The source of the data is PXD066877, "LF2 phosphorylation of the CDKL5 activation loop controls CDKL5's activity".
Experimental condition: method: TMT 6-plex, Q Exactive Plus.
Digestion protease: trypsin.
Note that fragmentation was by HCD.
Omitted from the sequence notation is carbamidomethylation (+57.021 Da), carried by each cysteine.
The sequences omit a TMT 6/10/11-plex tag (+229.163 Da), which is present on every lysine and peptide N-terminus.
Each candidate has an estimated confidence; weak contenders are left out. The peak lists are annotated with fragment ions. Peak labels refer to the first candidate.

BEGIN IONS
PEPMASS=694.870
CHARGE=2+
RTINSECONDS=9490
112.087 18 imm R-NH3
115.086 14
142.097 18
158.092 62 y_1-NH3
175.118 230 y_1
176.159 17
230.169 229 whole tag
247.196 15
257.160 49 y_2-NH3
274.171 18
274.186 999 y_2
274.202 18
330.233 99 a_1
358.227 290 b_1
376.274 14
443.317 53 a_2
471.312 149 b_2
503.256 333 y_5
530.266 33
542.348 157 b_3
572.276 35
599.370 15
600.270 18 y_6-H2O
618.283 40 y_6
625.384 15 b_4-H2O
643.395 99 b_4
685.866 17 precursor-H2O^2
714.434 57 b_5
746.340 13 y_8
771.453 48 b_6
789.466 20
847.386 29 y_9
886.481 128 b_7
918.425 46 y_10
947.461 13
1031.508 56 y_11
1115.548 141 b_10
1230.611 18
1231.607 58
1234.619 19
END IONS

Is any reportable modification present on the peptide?
Yes - deamidation on N7.

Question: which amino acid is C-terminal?
R, arginine.

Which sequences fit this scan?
{"QLATAGN[Deamidated]GGDVR": "99%"}

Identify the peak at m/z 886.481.
The peak at m/z 886.481 is assigned to b_7, which represents the first 7 residues (QLATAGN), charge 1+.

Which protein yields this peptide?
Uncharacterized protein (CHLRE_10g423600v5, A0A2K3D9D5), residues 1001 to 1012.

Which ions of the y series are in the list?
y1, y2, y5, y6, y8, y9, y10 and y11.

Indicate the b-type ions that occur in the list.
b1, b2, b3, b4, b5, b6, b7 and b10.